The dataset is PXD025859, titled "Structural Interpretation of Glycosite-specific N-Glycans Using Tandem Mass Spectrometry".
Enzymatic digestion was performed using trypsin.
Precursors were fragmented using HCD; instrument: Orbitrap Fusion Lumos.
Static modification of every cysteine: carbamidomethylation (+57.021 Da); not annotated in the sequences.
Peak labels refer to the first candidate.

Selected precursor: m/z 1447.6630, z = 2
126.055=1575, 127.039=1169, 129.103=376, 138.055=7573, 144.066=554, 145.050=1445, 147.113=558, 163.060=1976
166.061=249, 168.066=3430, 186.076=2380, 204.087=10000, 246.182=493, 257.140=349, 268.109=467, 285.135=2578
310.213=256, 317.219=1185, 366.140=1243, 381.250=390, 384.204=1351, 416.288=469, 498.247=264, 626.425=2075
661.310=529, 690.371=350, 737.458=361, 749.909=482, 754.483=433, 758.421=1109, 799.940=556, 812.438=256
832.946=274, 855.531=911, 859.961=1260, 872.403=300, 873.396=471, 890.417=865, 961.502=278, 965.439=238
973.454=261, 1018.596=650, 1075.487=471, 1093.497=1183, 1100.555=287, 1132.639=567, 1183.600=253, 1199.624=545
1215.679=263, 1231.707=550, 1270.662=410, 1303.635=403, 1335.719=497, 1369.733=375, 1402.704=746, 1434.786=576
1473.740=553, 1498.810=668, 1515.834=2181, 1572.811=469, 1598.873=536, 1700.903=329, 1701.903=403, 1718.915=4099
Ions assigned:
ion	m/z
y1	147.11
y2	246.18
y12	1303.64
y13	1402.70
y14	1515.83
y14²⁺	758.42
y17²⁺	961.50
y1-H2O	129.10
y14-NH3	1498.81
y14-NH3²⁺	749.91
b19-H2O²⁺	1093.50
Proposed peptides:
1) NYM[Oxidation]SNPSYNYEIVNRASLACGPMVK 0.90
Modifications: oxidation on M3
Elemental formula: C124H192N34O40S3
Precursor mass error: -2.9 ppm
Share of listed intensity explained: 12%
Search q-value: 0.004
Neutral mass: 2893.311 Da
Stretches of unproven order: N1-Y8, N9-E11, N14-M23